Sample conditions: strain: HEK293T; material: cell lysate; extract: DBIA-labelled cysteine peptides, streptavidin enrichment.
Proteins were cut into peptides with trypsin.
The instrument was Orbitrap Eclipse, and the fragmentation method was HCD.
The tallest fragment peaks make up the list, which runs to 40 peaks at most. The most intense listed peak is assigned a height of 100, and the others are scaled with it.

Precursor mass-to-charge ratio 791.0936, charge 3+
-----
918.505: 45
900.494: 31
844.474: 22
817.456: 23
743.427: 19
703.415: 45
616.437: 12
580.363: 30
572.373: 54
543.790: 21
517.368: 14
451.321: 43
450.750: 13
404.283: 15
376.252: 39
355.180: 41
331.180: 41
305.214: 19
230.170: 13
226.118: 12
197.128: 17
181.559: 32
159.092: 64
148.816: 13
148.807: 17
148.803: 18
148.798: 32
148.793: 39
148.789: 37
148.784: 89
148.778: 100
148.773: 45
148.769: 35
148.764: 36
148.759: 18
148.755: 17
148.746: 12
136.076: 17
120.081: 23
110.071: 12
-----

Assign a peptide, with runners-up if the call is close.
[+304.2071]-APVMNTWFYITYEK[+304.2071] 0.99

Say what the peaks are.
m/z 159.092: immonium W
m/z 572.373: b3
m/z 918.505: b6
m/z 703.415: b4
m/z 451.321: y1
m/z 376.252: b1
m/z 900.494: b6-H2O
m/z 580.363: y2
m/z 817.456: b5
m/z 120.081: immonium F
m/z 844.474: y4
m/z 743.427: y3
m/z 305.214: whole tag
m/z 136.076: immonium Y

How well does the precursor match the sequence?
The theoretical value, m/z 791.0933, yields a relative error of +0.4 ppm.